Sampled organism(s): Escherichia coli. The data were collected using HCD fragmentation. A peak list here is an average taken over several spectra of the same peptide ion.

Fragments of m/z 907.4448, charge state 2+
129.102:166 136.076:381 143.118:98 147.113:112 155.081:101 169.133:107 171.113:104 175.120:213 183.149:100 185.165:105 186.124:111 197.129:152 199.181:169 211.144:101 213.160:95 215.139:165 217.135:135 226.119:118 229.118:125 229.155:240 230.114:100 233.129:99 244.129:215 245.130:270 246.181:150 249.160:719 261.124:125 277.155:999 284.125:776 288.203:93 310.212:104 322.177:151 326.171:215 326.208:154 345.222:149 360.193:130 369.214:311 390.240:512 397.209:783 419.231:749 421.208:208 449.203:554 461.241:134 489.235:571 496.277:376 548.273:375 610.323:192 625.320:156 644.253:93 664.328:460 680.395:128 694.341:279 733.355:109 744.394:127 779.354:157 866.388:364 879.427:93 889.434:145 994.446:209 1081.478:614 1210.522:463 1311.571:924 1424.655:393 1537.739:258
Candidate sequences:
#1 YILLTESQSDGGMMLR - 0.99
PTMs: none | Formula: C77H128N20O26S2 | Theoretical neutral mass: 1812.8750 Da | Explained intensity: 44% | Backbone bonds with an ion: 11 of 15 | Protein match: 23S rRNA (uracil(747)-C(5))-methyltransferase RlmC (rlmC, P75817) | Position in protein: 124-139
Fragment annotation: 175.120: y1 +R, 288.203: y2 +L, 664.328: y6, 779.354: y7 +D, 866.388: y8 +S, 994.446: y9 +Q, 1081.478: y10 +S, 1210.522: y11 +E, 1311.571: y12 +T, 1424.655: y13 +L, 1537.739: y14 +L, 277.155: b2 +YI, 390.240: b3 +L, 249.160: a2, 197.129: LT-H2O internal, 215.139: LT internal, 217.135: ML-CO internal, 245.130: ML internal, 136.076: Y immonium